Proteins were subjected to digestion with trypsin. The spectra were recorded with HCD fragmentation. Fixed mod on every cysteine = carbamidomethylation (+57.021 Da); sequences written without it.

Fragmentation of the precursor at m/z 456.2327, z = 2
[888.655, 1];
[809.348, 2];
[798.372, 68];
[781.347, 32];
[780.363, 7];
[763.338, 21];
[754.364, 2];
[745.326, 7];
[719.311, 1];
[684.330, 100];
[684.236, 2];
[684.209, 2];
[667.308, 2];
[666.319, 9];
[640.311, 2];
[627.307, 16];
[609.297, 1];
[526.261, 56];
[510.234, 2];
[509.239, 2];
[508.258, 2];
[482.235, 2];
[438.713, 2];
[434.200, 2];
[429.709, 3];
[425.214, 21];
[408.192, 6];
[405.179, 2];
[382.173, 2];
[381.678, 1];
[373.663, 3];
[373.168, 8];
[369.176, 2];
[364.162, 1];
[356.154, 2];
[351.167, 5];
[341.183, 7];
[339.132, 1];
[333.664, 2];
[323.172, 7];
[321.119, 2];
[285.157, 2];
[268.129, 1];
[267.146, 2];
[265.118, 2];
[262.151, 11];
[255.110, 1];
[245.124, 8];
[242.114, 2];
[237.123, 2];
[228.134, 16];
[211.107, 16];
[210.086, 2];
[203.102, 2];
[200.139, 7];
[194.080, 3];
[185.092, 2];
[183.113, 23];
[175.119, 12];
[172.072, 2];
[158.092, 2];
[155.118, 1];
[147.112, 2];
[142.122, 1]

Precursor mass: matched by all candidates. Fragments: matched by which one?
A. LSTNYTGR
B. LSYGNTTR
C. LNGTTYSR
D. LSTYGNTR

(C)
Matches among the b and y ions: 2 for A, 2 for B, 9 for C and 2 for D.

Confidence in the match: 0.99
Explained peaks: 158.092 y1-NH3, 172.072 NG internal, 175.119 y1, 185.092 TT-H2O internal, 200.139 a2, 203.102 TT internal, 211.107 b2-NH3, 228.134 b2, 237.123 TY-CO internal, 245.124 y2-NH3, 262.151 y2, 265.118 TY internal, 267.146 b3-H2O, 268.129 b3-NH3, 285.157 b3, 333.664 y6-H2O 2+, 369.176 b4-NH3, 408.192 y3-NH3, 425.214 y3, 509.239 y4-NH3, 526.261 y4, 609.297 y5-H2O, 627.307 y5, 666.319 y6-H2O, 667.308 y6-NH3, 684.330 y6, 780.363 y7-H2O, 781.347 y7-NH3, 798.372 y7